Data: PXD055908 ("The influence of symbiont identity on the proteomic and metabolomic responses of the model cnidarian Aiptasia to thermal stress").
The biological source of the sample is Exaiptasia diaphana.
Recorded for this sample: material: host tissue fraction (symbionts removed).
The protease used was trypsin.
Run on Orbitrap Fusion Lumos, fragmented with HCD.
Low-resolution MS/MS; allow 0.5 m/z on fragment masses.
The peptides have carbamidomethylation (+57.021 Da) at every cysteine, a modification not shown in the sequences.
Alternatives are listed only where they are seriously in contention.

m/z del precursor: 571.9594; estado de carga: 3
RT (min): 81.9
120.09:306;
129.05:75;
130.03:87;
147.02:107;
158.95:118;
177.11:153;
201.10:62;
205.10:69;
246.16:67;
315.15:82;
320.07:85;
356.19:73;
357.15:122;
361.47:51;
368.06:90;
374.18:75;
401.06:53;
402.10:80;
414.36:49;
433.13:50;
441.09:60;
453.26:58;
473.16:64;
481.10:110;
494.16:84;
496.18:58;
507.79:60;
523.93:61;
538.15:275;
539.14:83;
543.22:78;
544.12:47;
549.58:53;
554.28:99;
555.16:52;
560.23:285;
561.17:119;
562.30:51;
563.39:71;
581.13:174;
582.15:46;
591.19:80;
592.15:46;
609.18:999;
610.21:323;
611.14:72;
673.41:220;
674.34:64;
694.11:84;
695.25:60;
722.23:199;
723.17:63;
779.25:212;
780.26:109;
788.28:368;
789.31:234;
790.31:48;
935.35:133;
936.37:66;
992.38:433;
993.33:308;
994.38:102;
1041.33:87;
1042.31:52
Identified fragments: y1 147.02 | y2 246.16 | y3 374.18 | y4 560.23 | y5 673.41 | y6 788.28 | y7 935.35 | y8 992.38 | b3 368.06 | b4 481.10 | b5 538.15 | b6 609.18 | b7 722.23 | b8 779.25 | b10 1041.33 | y1-H2O 129.05 | y1-NH3 130.03 | y3-H2O 356.19 | y3-NH3 357.15 | y4-NH3 543.22 | b6-H2O 591.19 | a6 581.13 | F immonium 120.09 | W immonium 158.95 | b5 isotope 539.14 | y4 isotope 561.17 | b6 isotope 610.21 | y5 isotope 674.34 | b7 isotope 723.17 | b8 isotope 780.26 | y6 isotope 789.31 | y7 isotope 936.37 | y8 isotope 993.33 | b10 isotope 1042.31
Sequence: HDDIGAIGFDLWQVK (confidence 0.99)
Chemical formula: C79H116N20O23 | Calculated mass: 1712.8522 Da | Precursor mass error: +2.4 ppm | Species: Exaiptasia diaphana